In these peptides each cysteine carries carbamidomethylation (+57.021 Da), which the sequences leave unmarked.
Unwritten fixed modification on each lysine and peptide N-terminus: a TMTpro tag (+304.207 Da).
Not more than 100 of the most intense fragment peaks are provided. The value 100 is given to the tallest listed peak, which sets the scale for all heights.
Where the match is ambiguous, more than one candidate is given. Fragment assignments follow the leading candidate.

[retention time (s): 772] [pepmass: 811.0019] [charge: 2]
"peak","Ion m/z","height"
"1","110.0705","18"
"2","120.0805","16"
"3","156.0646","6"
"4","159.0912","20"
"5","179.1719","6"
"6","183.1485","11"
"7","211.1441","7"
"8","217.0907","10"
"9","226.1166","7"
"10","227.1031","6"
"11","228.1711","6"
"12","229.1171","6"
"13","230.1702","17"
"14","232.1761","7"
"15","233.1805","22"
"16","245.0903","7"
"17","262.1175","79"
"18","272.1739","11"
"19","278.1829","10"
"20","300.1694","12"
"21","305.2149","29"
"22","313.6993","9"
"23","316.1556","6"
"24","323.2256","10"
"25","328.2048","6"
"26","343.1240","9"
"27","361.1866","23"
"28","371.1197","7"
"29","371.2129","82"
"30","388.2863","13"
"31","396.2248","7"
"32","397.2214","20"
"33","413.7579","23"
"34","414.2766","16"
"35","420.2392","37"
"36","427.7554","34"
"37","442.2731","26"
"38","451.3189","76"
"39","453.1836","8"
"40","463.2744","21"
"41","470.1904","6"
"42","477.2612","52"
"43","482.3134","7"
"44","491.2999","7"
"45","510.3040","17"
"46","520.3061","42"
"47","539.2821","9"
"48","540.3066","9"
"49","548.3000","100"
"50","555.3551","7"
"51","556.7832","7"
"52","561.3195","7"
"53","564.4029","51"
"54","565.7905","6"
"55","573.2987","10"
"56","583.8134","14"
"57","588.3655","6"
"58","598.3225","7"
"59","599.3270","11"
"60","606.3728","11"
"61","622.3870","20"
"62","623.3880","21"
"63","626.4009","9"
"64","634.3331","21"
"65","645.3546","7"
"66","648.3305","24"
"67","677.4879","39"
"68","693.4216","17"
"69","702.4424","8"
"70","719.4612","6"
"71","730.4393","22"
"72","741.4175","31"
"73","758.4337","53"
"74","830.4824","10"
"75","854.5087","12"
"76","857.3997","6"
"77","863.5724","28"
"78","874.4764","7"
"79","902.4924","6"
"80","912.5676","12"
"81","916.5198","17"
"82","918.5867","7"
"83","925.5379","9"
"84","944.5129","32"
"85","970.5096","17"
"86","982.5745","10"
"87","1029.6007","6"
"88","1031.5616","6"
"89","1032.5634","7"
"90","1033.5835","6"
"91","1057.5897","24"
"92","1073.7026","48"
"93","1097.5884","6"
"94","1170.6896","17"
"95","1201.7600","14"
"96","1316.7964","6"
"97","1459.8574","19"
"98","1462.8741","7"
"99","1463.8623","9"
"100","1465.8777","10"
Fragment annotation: W immonium = 159.0912 | internal-GAP = 226.1166 | whole tag = 305.2149 | internal-PLW = 397.2214 | b1 = 420.2392 | y1 = 451.3189 | b2 = 477.2612 | internal-PLWL = 510.3040 | a3 = 520.3061 | b3 = 548.3000 | y2 = 564.4029 | internal-PLWLL = 623.3880 | b4 = 645.3546 | y3 = 677.4879 | a5 = 730.4393 | b5 = 758.4337 | y4 = 863.5724 | a6 = 916.5198 | b6 = 944.5129 | a7 = 1029.6007 | b7 = 1057.5897 | y6 = 1073.7026 | b8 = 1170.6896 | y8 = 1201.7600
Sequences that fit:
  DGAPLWLLK [very strong, 99%]
PTMs: only the fixed ones; Chemical formula: C65[13C]14H127N13[15N]4O18; Mass error: -0.2 ppm; Share of listed intensity explained: 44%; Bond coverage: 8 of 8; Neutral mass: 1619.989 Da; Peptide ends: one end was not made by the enzyme; Order not shown by the fragments: none

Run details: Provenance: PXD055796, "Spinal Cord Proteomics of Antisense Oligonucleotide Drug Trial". Origin (species): Homo sapiens. Conditions of this sample: run type: fraction series; material: spinal cord tissue; extract: high-pH reversed-phase peptide fraction; fraction: 23. Digestion enzyme: trypsin. Tandem mass spectra were obtained on Orbitrap Astral by means of HCD fragmentation.